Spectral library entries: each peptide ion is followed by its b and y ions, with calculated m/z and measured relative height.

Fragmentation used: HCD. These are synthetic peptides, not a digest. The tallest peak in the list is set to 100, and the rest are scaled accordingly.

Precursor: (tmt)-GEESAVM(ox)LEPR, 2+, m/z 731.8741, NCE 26
272.172(100.0) (y2)
416.234(8.0) (b2)
545.277(8.0) (b3)
703.346(4.0) (b5)
802.414(8.0) (b6)
1191.576(24.0) (b9)

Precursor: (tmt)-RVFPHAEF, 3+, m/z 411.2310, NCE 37
166.086(28.0) (y1)
193.639(12.0) (b1²⁺)
243.174(5.0) (b2²⁺)
316.708(37.0) (b3²⁺)
365.234(90.0) (b4²⁺)
386.271(7.0) (b1)
433.764(100.0) (b5²⁺)
469.282(8.0) (b6²⁺)
485.340(4.0) (b2)
533.803(2.0) (b7²⁺)
632.408(14.0) (b3)
729.461(17.0) (b4)
866.520(1.0) (b5)

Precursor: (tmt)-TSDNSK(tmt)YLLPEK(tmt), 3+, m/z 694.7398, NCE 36
301.689(4.0) (y3²⁺)
331.218(7.0) (b1)
376.276(27.0) (y1)
418.250(2.0) (b2)
505.318(6.0) (y2)
533.277(25.0) (b3)
546.308(19.0) (b6²⁺)
602.371(100.0) (y3)
627.840(40.0) (b7²⁺)
647.320(4.0) (b4)
674.934(3.0) (y7²⁺)
684.382(62.0) (b8²⁺)
715.455(27.0) (y4)
718.450(5.0) (y8²⁺)
734.352(4.0) (b5)
740.924(46.0) (b9²⁺)
775.471(18.0) (y9²⁺)
828.539(10.0) (y5)
832.985(2.0) (y10²⁺)
853.972(5.0) (b11²⁺)
876.501(7.0) (y11²⁺)
991.603(7.0) (y6)
1091.610(2.0) (b6)
1254.673(4.0) (b7)
1367.757(6.0) (b8)
1480.841(7.0) (b9)

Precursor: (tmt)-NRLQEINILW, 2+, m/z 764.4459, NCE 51
205.097(33.3) (y1)
318.181(4.8) (y2)
344.213(38.1) (b1)
435.753(100.0) (b5²⁺)
492.295(9.5) (b6²⁺)
500.314(31.7) (b2)
549.317(23.8) (b7²⁺)
613.398(42.8) (b3)
741.457(27.0) (b4)
870.500(61.9) (b5)
983.584(9.5) (b6)
1097.626(27.0) (b7)

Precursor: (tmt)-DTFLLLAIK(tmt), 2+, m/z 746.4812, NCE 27
345.197(27.0) (b1)
376.276(100.0) (y1)
446.245(28.0) (b2)
489.360(63.0) (y2)
560.397(90.0) (y3)
593.313(27.0) (b3)
673.481(63.0) (y4)
706.397(42.0) (b4)
786.565(44.0) (y5)
819.481(70.0) (b5)
899.649(29.0) (y6)
932.565(70.0) (b6)
1003.603(45.0) (b7)
1116.687(42.0) (b8)
1147.765(20.0) (y8)

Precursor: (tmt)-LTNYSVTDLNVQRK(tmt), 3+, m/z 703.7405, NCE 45
266.692(2.0) (y2²⁺)
330.721(2.0) (y3²⁺)
343.254(71.0) (b1)
376.276(90.0) (y1)
380.256(4.0) (y4²⁺)
437.277(4.0) (y5²⁺)
444.302(38.0) (b2)
493.819(45.0) (y6²⁺)
532.377(6.0) (y2)
551.333(3.0) (y7²⁺)
558.345(100.0) (b3)
601.856(2.0) (y8²⁺)
651.391(3.0) (y9²⁺)
660.435(6.0) (y3)
694.907(5.0) (y10²⁺)
721.408(55.0) (b4)
759.504(6.0) (y4)
776.438(3.0) (y11²⁺)
808.440(62.0) (b5)
867.473(4.0) (b13²⁺)
873.547(10.0) (y5)
883.984(2.0) (y13²⁺)
907.509(12.0) (b6)
986.631(36.0) (y6)
1008.556(5.0) (b7)
1101.658(10.0) (y7)
1123.583(35.0) (b8)
1202.705(17.0) (y8)
1236.667(2.0) (b9)
1301.774(7.0) (y9)
1350.710(3.0) (b10)
1388.806(13.0) (y10)
1551.869(4.0) (y11)
1577.837(3.0) (b12)
1665.912(2.0) (y12)

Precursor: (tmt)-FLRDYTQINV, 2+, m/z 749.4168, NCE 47
118.086(4.3) (y1)
232.129(15.2) (y2)
377.239(100.0) (b1)
490.323(65.2) (b2)
513.284(10.9) (b6²⁺)
577.314(32.6) (b7²⁺)
646.424(13.0) (b3)
761.451(21.7) (b4)
924.514(6.5) (b5)
1025.562(21.7) (b6)
1153.620(13.0) (b7)

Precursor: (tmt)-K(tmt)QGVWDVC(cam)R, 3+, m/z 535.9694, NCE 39
175.119(50.0) (y1)
294.218(10.0) (b1²⁺)
335.150(8.0) (y2)
358.247(14.0) (b2²⁺)
386.758(28.0) (b3²⁺)
434.218(78.0) (y3)
436.292(26.0) (b4²⁺)
529.332(8.0) (b5²⁺)
549.245(13.0) (y4)
586.845(100.0) (b6²⁺)
636.379(5.0) (b7²⁺)
735.324(18.0) (y5)
772.508(4.0) (b3)
834.393(4.0) (y6)
871.577(3.0) (b4)
891.414(13.0) (y7)
1019.473(8.0) (y8)
1172.683(3.0) (b6)

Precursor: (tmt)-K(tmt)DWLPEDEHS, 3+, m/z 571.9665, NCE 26
243.109(23.0) (y2)
294.218(2.0) (b1²⁺)
351.731(52.0) (b2²⁺)
372.151(23.0) (y3)
444.771(9.0) (b3²⁺)
487.178(4.0) (y4)
501.313(35.0) (b4²⁺)
549.839(2.0) (b5²⁺)
614.361(11.0) (b6²⁺)
671.874(99.0) (b7²⁺)
702.455(2.0) (b2)
713.274(10.0) (y6)
736.395(100.0) (b8²⁺)
1001.618(3.0) (b4)
1012.437(4.0) (y8)

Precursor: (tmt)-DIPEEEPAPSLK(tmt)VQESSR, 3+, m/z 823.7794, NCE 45
175.119(9.0) (y1)
262.151(2.0) (y2)
345.197(100.0) (b1)
349.183(8.0) (y3)
353.180(1.0) (y6²⁺)
458.281(25.0) (b2)
478.226(2.0) (y4)
555.334(2.0) (b3)
606.284(2.0) (y5)
680.393(2.0) (y10²⁺)
684.377(7.0) (b4)
705.353(2.0) (y6)
764.438(1.0) (y12²⁺)
813.419(5.0) (b5)
942.462(3.0) (b6)
1359.779(2.0) (y10)

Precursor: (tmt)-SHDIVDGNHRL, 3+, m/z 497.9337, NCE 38
213.135(2.0) (y3²⁺)
227.634(32.0) (b2²⁺)
285.148(100.0) (b3²⁺)
288.203(3.0) (y2)
298.667(4.0) (y5²⁺)
317.202(6.0) (b1)
341.690(11.0) (b4²⁺)
356.180(3.0) (y6²⁺)
405.714(2.0) (y7²⁺)
425.262(5.0) (y3)
448.737(1.0) (b6²⁺)
454.261(14.0) (b2)
539.305(2.0) (y4)
569.288(66.0) (b3)
596.326(29.0) (y5)
682.372(7.0) (b4)
711.353(32.0) (y6)
810.422(17.0) (y7)
923.506(2.0) (y8)